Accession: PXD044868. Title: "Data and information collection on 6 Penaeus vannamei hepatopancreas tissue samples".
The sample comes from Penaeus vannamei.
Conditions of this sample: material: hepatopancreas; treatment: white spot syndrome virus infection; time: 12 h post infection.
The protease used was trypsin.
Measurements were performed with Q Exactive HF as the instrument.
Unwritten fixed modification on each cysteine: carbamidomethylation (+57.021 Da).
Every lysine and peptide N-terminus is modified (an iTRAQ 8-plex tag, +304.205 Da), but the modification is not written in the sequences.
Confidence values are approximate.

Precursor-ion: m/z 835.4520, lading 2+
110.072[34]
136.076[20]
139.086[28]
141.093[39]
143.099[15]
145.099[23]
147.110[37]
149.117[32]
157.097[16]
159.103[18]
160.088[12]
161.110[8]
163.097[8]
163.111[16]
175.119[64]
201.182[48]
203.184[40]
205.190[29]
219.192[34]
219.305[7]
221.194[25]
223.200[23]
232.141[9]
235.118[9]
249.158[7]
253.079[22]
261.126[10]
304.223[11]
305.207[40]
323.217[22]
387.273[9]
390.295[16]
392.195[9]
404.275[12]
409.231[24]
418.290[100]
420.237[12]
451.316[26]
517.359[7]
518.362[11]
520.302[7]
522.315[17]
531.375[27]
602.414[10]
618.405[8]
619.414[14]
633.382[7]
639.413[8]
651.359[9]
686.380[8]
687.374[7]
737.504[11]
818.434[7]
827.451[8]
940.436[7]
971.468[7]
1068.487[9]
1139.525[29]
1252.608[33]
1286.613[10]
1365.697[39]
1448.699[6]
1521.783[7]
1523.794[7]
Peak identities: 175.119 y1 +R; 409.231 y3 +PH; 522.315 y4 +L; 651.359 y5 +E; 940.436 y7 +CE; 1068.487 y8 +Q; 1139.525 y9 +A; 1252.608 y10 +I; 531.375 b2 +LI; 602.414 b3 +A; 110.072 imm(H)
Peptide: LIAQCEELPHR (99%)
Molecular formula: C65[13C]7H120N21[15N]O21S | Theoretical neutral mass: 1668.8924 Da | Precursor mass error: -1.8 ppm | Share of listed intensity explained: 21% | Bond coverage: 8 of 10 | Measured neutral mass: 1668.889 Da | Order not shown by the fragments: C5-E6, P9-H10